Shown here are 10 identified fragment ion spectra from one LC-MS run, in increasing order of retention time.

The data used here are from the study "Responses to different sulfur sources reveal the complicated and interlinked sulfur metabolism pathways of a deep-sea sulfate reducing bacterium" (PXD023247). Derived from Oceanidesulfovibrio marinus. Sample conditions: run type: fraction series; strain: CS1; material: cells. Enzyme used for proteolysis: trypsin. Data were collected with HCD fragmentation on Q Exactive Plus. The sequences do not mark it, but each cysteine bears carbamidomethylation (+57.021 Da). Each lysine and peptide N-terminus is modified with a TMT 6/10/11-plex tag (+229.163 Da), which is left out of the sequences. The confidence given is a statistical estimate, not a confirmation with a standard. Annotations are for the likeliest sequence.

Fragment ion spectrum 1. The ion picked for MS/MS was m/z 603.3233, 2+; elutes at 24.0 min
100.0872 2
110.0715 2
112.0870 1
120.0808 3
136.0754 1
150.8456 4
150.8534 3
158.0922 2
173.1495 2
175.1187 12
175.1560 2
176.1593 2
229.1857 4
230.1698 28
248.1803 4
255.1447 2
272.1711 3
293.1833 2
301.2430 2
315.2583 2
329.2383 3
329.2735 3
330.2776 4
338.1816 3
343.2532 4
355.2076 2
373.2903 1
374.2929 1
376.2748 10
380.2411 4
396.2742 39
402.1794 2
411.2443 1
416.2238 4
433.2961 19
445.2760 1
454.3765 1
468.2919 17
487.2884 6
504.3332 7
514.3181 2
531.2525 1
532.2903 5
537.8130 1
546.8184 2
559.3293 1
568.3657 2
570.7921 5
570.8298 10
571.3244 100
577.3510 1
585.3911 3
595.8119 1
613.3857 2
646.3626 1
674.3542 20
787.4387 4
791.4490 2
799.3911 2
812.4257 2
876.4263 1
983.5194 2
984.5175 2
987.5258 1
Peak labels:
  175.1187 y1
  532.2903 y4
  343.2532 b1
  559.3293 b3
  674.3542 b4
  787.4387 b5
  158.0922 y1-NH3
  355.2076 y3-CH4SO
  402.1794 y3-NH3
  468.2919 y4-CH4SO
  799.3911 y7-CH4SO
  315.2583 a1
  646.3626 a4
  571.3244 precursor-CH4SO++
  112.0870 immonium R-NH3
  230.1698 intact tag
Possible identities:
#1 LSEDLPM(ox)R (confidence 90%)

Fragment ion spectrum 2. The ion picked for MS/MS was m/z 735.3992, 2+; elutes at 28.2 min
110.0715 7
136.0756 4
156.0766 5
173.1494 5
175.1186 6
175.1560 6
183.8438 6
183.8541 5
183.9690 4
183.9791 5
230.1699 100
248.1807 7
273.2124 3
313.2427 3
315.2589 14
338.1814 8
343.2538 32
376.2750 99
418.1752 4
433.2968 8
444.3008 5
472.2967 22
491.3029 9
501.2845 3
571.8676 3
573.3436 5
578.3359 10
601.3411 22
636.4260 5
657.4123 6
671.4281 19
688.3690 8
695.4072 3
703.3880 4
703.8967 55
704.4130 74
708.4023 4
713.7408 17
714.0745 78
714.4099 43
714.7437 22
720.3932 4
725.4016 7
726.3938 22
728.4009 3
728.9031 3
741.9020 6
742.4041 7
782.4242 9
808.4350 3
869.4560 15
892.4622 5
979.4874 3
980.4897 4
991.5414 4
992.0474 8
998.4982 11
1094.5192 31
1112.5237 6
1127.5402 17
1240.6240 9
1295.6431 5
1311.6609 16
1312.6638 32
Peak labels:
  376.2750 y1
  491.3029 y2
  578.3359 y3
  725.4016 y4
  782.4242 y5
  869.4560 y6
  998.4982 y7
  1127.5402 y8
  343.2538 b1
  472.2967 b2
  601.3411 b3
  688.3690 b4
  892.4622 b6
  979.4874 b7
  1094.5192 b8
  980.4897 y7-H2O
  315.2589 a1
  444.3008 a2
  573.3436 a3
  726.3938 precursor-H2O++
  230.1699 intact tag
Possible identities:
#1 LEESGFSDK (confidence 99%)

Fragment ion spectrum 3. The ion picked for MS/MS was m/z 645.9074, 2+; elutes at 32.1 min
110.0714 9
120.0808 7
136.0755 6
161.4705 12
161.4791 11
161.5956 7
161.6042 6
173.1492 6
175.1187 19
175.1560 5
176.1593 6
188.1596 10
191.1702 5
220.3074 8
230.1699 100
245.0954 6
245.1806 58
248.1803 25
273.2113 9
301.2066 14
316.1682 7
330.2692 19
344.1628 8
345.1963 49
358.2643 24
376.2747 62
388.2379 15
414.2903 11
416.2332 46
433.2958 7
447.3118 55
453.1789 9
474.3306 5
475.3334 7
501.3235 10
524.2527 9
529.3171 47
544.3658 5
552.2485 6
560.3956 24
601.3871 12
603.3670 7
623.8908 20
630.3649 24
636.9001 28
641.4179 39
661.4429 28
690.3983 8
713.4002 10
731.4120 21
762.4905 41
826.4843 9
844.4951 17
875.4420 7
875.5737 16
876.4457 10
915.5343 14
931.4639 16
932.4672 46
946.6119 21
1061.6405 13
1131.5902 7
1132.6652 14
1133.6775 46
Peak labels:
  376.2747 y1
  447.3118 y2
  560.3956 y3
  661.4429 y4
  762.4905 y5
  875.5737 y6
  946.6119 y7
  345.1963 b1
  416.2332 b2
  529.3171 b3
  630.3649 b4
  731.4120 b5
  844.4951 b6
  915.5343 b7
  358.2643 y1-H2O
  713.4002 b5-H2O
  826.4843 b6-H2O
  388.2379 a2
  501.3235 a3
  636.9001 precursor-H2O++
  230.1699 intact tag
Possible identities:
#1 DALTTIAK (confidence 99%)

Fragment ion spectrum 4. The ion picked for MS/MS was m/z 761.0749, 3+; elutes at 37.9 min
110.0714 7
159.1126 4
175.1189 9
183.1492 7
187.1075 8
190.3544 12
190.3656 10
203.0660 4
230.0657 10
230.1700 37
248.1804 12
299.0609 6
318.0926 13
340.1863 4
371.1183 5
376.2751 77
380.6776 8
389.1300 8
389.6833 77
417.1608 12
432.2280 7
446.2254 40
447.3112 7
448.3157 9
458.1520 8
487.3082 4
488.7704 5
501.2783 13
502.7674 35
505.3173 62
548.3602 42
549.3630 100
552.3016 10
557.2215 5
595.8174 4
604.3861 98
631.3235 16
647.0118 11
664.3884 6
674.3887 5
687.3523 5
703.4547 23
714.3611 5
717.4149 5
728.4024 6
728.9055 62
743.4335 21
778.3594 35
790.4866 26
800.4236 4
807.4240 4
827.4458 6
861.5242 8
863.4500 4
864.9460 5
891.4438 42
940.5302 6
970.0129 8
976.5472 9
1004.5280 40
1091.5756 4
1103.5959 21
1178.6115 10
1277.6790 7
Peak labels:
  376.2751 y1
  505.3173 y2
  604.3861 y3
  703.4547 y4
  790.4866 y5
  861.5242 y6
  976.5472 y7
  1091.5756 y8
  1178.6115 y9
  1277.6790 y10
  631.3235 b4
  778.3594 b5
  891.4438 b6
  1004.5280 b7
  1103.5959 b8
  487.3082 y2-H2O
  714.3611 b5-CH4SO
  827.4458 b6-CH4SO
  940.5302 b7-CH4SO
  863.4500 a6
  159.1126 internal VS-CO
  187.1075 internal VS
  203.0660 internal SD
  318.0926 internal SDD
  389.1300 internal SDDA
  417.1608 internal VSDD
  230.1700 intact tag
Possible identities:
#1 EGSQM(ox)LIVSDDASVVEK (confidence 99%)

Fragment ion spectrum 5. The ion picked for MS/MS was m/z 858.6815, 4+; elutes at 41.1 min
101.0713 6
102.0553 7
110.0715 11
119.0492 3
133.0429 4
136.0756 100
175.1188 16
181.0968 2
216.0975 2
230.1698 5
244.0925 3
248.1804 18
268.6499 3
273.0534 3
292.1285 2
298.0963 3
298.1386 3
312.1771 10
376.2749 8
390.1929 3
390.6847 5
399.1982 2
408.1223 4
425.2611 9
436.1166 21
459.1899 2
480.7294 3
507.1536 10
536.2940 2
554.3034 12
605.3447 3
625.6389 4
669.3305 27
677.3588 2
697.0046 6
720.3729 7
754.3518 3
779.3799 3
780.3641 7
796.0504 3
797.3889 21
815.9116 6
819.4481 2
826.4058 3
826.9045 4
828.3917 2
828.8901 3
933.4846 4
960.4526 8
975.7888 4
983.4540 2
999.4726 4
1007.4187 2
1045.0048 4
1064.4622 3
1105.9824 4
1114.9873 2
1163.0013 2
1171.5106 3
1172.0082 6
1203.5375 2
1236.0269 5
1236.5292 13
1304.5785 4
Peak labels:
  376.2749 y1
  605.3447 y3
  720.3729 y4
  819.4481 y5
  933.4846 y6
  677.3588 b10++
  815.9116 b12++
  625.6389 b14+++
  1045.0048 b16++
  697.0046 b16+++
  796.0504 b19+++
  298.1386 internal PAE
  459.1899 internal PM(ox)VD
  102.0553 immonium E
  110.0715 immonium H
  136.0756 immonium Y
  230.1698 intact tag
Possible identities:
#1 DGRPLDYLGHYNPM(ox)VDPAEINVDNDK (confidence 90%)

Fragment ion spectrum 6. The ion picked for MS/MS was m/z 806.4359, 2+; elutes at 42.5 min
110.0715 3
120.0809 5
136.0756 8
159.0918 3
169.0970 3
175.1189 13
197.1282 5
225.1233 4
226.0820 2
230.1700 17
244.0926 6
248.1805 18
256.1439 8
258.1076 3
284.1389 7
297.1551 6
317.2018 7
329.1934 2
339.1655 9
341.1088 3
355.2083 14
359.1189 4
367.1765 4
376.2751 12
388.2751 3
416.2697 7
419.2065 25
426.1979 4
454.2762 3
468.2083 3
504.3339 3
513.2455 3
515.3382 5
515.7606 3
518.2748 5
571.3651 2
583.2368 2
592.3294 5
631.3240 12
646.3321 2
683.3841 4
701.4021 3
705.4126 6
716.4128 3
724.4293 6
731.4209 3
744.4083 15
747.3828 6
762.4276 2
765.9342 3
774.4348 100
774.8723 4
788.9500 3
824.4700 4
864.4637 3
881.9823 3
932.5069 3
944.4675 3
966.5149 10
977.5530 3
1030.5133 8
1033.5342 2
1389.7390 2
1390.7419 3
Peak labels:
  175.1189 y1
  317.2018 b1
  416.2697 b2
  515.3382 b3
  701.4021 b5
  864.4637 b6
  977.5530 b7
  329.1934 y3-CH4SO
  1033.5342 y9-CH4SO
  388.2751 a2
  774.4348 precursor-CH4SO++
  136.0756 immonium Y
  230.1700 intact tag
Possible identities:
#1 SVVGEYILEM(ox)AR (confidence 90%)

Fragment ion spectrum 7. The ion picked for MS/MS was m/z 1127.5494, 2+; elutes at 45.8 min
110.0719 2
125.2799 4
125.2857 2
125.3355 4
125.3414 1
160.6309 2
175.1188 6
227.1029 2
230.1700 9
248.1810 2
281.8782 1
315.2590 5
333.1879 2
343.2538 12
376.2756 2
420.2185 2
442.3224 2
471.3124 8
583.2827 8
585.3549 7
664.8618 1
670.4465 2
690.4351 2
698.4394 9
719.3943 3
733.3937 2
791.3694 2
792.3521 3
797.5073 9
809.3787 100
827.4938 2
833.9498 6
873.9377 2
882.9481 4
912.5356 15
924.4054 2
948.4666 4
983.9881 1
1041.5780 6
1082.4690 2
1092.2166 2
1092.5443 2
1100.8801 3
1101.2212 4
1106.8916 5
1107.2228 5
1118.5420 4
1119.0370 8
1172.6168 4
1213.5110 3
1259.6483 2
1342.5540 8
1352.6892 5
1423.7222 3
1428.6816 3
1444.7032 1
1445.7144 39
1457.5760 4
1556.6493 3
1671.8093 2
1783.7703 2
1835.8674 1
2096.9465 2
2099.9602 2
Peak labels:
  175.1188 y1
  333.1879 y3
  420.2185 y4
  583.2827 y5
  809.3787 y7
  924.4054 y8
  1082.4690 y10
  1213.5110 y11
  1342.5540 y12
  1457.5760 y13
  1556.6493 y14
  1783.7703 y16
  343.2538 b1
  471.3124 b2
  585.3549 b3
  698.4394 b4
  797.5073 b5
  912.5356 b6
  1041.5780 b7
  1172.6168 b8
  1259.6483 b9
  1445.7144 b11
  1671.8093 b13
  791.3694 y7-H2O
  792.3521 y7-NH3
  1428.6816 b11-NH3
  315.2590 a1
  670.4465 a4
  1118.5420 precursor-H2O++
  1119.0370 precursor-NH3++
  227.1029 internal PE
  230.1700 intact tag
Possible identities:
#1 LQNLVDEMSADPEYSGTR (confidence 99%)

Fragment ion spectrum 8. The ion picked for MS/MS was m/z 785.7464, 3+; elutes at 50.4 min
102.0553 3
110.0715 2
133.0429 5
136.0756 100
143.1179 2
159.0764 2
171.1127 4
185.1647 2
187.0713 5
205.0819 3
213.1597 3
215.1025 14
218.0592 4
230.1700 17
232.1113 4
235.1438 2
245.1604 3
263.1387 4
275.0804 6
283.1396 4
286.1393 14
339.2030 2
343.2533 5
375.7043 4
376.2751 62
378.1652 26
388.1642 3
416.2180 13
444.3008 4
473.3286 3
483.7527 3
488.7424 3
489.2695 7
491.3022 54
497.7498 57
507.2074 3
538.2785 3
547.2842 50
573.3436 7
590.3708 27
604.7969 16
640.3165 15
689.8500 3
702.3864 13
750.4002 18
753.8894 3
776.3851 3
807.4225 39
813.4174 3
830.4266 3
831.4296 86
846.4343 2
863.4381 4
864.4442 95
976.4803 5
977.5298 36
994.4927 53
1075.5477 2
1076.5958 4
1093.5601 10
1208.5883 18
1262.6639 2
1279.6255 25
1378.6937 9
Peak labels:
  376.2751 y1
  491.3022 y2
  590.3708 y3
  750.4002 y4
  375.7043 y4++
  807.4225 y5
  864.4442 y6
  977.5298 y7
  489.2695 y7++
  1076.5958 y8
  1262.6639 y10
  343.2533 b1
  444.3008 b2
  573.3436 b3
  702.3864 b4
  831.4296 b5
  994.4927 b6
  1093.5601 b7
  1208.5883 b8
  1279.6255 b9
  1378.6937 b10
  846.4343 y6-H2O
  753.8894 y12-H2O++
  813.4174 b5-H2O
  976.4803 b6-H2O
  1075.5477 b7-H2O
  143.1179 internal AV-CO
  159.0764 internal DA-CO
  171.1127 internal AV
  185.1647 internal VL-CO
  187.0713 internal DA
  213.1597 internal VL
  215.1025 internal VD
  218.0592 internal GC
  235.1438 internal YV-CO
  263.1387 internal YV
  275.0804 internal GGC
  286.1393 internal VDA
  378.1652 internal YVD
  388.1642 internal LGGC
  507.2074 internal EYVD
  102.0553 immonium E
  133.0429 immonium C(cam)
  136.0756 immonium Y
  230.1700 intact tag
Possible identities:
#1 ITEEEYVDAVLGGCVDK (confidence 99%)

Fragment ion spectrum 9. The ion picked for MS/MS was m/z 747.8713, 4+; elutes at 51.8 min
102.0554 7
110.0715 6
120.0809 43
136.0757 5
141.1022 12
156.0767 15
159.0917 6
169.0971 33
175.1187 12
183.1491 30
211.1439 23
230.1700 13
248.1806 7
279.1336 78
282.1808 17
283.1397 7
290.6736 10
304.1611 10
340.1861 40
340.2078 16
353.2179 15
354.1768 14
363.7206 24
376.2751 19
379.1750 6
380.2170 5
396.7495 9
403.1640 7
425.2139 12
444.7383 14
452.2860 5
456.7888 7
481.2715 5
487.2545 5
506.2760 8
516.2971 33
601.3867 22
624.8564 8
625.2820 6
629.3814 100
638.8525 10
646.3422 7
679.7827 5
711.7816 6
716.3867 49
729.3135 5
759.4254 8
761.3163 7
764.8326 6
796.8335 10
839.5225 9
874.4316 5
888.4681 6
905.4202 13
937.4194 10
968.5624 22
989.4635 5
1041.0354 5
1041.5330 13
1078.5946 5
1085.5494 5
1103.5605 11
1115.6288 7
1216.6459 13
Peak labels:
  175.1187 y1
  379.1750 y3
  711.7816 y12++
  761.3163 y13++
  796.8335 y14++
  937.4194 y17++
  625.2820 y17+++
  516.2971 b4
  629.3814 b5
  839.5225 b7
  968.5624 b8
  1115.6288 b9
  679.7827 y12-CH4SO++
  729.3135 y13-CH4SO++
  764.8326 y14-CH4SO++
  905.4202 y17-CH4SO++
  601.3867 a5
  282.1808 internal PAI
  340.1861 internal PIE
  353.2179 internal PAIA
  452.2860 internal PAIAV
  487.2545 internal PIEF
  102.0554 immonium E
  110.0715 immonium H
  120.0809 immonium F
  230.1700 intact tag
Possible identities:
#1 TAGGIPIEFPAIAVCDGLAM(ox)NHEGM(ox)R (confidence 90%)

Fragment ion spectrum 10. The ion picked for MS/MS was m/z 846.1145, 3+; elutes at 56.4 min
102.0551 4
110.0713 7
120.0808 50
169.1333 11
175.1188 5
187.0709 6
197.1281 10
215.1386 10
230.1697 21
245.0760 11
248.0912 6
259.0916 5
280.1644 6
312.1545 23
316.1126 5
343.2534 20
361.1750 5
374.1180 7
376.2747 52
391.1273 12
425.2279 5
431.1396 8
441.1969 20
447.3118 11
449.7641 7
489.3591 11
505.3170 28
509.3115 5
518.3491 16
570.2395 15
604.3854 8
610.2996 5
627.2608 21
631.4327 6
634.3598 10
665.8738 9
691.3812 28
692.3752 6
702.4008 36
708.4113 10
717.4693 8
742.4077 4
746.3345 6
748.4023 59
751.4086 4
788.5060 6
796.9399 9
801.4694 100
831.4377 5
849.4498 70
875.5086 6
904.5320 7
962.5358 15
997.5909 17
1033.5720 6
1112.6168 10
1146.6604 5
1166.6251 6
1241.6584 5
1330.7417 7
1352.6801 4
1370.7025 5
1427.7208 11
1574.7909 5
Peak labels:
  376.2747 y1
  505.3170 y2
  634.3598 y3
  691.3812 y4
  748.4023 y5
  849.4498 y6
  425.2279 y6++
  962.5358 y7
  1166.6251 y9
  343.2534 b1
  702.4008 b4
  801.4694 b5
  997.5909 b7
  1112.6168 b8
  1241.6584 b9
  1370.7025 b10
  1427.7208 b11
  1574.7909 b12
  831.4377 y6-H2O
  1352.6801 b10-H2O
  169.1333 internal VP-CO
  187.0709 internal EG
  197.1281 internal VP
  215.1386 internal IT
  245.0760 internal DE
  259.0916 internal EE
  312.1545 internal DVP
  316.1126 internal EEG
  374.1180 internal DEE
  431.1396 internal DEEG
  441.1969 internal PVDE
  570.2395 internal PVDEE
  627.2608 internal PVDEEG
  102.0551 immonium E
  120.0808 immonium F
  230.1697 intact tag
Possible identities:
#1 LPFDVPVDEEGFITGGEEK (confidence 99%)